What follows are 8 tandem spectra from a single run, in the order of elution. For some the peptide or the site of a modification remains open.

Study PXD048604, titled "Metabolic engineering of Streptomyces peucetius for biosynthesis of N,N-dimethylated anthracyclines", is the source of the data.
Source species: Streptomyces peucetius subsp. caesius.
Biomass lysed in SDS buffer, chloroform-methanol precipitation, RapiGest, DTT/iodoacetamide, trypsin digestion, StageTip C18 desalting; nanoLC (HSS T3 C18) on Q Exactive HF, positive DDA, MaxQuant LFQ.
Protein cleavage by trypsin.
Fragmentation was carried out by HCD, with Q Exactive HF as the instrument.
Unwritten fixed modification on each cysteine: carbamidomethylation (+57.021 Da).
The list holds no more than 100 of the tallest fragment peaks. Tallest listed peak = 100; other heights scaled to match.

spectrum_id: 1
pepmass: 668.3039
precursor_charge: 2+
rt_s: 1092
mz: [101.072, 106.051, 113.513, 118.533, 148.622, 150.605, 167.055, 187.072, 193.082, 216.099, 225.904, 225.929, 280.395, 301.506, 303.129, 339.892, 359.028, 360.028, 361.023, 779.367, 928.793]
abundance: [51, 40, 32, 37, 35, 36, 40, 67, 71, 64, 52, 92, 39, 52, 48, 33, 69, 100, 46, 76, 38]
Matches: no confident match

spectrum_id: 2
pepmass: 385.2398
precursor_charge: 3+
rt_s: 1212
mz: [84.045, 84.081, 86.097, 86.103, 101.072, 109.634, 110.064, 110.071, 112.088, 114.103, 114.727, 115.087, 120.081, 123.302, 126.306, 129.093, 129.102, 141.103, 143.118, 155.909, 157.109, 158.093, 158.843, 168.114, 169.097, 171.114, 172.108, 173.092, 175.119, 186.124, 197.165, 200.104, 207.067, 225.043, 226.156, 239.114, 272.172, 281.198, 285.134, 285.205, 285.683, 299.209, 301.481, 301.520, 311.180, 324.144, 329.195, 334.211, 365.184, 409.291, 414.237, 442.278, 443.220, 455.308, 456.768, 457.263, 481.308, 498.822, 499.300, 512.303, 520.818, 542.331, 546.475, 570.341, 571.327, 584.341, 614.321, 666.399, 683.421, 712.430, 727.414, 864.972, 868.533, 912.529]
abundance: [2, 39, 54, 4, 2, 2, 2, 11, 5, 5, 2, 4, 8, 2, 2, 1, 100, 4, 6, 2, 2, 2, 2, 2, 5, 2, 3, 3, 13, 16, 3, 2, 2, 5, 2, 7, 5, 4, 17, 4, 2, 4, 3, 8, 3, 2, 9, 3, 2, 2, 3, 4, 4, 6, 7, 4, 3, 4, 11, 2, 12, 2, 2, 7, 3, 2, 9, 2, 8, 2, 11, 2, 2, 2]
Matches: no reliable match

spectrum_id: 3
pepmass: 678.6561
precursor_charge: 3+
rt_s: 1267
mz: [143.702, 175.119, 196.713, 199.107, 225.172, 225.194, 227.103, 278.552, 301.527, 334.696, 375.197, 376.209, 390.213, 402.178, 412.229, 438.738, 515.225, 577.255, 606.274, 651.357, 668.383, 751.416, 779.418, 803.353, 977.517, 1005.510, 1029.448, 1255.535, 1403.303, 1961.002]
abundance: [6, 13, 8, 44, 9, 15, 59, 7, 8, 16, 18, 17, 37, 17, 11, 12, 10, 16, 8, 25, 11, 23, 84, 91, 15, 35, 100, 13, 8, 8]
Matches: unidentified

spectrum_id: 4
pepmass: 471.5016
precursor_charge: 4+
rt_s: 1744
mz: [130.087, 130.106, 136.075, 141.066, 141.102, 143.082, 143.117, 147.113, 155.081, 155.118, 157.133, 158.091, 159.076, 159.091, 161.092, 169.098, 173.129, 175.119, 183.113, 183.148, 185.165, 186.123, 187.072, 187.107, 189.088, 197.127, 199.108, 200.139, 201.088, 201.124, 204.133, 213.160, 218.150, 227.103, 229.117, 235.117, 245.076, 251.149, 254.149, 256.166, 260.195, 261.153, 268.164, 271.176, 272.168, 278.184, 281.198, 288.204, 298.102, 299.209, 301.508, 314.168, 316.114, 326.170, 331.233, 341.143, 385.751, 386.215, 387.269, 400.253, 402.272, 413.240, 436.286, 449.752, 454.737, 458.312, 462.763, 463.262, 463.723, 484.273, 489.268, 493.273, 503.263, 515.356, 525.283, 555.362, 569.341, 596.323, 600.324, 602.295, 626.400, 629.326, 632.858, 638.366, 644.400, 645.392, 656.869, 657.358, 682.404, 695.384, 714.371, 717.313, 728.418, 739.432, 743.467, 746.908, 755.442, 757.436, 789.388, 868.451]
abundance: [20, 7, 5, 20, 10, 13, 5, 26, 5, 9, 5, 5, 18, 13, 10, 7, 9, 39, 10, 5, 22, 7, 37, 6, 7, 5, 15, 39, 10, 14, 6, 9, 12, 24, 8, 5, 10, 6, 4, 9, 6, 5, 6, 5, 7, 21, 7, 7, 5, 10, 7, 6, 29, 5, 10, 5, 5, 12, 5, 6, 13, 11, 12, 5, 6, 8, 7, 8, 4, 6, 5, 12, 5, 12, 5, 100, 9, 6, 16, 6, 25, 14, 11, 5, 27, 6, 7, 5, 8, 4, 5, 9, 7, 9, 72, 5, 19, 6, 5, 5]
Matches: unidentified

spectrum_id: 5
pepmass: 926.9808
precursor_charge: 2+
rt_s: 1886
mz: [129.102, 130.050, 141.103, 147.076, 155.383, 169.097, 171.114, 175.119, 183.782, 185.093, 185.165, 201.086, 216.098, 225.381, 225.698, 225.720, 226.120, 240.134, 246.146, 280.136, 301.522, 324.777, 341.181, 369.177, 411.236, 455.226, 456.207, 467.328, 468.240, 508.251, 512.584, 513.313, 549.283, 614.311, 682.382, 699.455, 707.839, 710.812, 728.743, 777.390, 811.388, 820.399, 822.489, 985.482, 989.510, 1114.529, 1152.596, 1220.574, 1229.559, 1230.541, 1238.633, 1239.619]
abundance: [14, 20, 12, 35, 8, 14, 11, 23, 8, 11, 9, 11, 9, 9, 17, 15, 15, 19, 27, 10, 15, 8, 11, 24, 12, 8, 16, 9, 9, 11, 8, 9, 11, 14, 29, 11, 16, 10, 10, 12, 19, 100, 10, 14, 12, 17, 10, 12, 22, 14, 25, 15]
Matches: unidentified

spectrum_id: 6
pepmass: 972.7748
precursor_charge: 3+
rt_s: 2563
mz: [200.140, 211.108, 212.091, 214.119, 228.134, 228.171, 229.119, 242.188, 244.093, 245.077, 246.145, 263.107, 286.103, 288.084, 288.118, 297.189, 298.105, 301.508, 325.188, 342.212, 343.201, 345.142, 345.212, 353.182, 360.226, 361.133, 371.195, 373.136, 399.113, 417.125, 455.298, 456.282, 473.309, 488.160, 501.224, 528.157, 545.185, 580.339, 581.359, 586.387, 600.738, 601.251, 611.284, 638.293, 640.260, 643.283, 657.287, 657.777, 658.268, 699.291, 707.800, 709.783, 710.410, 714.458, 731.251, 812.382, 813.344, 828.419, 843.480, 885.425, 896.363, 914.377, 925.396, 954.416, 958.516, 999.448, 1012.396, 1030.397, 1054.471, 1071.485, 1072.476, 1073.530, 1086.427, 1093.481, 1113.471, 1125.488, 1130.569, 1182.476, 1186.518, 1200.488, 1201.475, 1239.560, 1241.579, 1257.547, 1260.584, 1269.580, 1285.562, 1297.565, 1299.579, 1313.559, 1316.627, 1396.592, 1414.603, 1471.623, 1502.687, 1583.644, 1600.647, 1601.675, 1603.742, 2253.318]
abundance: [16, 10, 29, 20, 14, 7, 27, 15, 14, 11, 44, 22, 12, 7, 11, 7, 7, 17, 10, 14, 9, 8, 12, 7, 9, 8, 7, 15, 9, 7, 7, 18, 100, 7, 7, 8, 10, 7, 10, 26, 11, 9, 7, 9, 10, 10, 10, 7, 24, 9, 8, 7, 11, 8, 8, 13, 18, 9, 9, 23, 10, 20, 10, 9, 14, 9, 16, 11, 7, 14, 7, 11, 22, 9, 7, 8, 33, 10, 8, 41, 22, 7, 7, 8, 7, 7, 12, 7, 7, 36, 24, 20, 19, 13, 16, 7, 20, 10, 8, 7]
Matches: none found

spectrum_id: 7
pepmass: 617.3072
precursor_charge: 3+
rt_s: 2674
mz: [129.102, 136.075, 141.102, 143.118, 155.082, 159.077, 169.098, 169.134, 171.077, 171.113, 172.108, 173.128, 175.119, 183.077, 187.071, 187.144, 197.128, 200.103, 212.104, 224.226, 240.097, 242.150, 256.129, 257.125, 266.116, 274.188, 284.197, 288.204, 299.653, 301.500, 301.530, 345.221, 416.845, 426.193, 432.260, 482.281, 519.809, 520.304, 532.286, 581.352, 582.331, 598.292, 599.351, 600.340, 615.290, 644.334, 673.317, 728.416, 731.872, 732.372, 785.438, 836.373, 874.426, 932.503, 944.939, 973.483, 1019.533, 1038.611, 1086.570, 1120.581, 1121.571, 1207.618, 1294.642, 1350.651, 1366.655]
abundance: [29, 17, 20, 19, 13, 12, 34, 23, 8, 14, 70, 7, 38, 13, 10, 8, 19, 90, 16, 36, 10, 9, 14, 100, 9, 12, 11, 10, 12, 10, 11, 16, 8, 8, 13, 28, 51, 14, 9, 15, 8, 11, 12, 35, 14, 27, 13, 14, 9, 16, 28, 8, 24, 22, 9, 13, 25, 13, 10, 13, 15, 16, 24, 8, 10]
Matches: unidentified

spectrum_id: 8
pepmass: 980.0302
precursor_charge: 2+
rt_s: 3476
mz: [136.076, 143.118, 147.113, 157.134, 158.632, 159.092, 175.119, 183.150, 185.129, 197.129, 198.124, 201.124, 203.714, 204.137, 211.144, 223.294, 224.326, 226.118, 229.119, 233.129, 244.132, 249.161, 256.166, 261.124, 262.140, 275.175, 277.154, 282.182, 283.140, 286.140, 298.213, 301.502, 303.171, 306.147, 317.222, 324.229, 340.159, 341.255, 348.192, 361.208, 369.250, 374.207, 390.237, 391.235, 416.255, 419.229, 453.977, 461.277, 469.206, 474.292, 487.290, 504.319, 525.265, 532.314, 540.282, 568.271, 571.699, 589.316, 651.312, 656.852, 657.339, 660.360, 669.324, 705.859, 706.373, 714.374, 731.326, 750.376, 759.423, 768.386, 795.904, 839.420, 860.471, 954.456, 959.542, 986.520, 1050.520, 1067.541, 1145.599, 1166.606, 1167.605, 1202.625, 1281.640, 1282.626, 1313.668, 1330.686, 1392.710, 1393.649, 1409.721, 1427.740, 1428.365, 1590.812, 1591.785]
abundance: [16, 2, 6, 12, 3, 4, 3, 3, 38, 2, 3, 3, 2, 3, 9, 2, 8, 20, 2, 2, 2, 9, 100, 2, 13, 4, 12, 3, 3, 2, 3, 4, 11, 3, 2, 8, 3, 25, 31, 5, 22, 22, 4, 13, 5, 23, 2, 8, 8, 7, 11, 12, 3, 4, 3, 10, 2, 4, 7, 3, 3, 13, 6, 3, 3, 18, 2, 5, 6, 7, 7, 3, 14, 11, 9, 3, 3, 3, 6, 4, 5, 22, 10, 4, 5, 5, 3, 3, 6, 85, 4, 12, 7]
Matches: no peptide assigned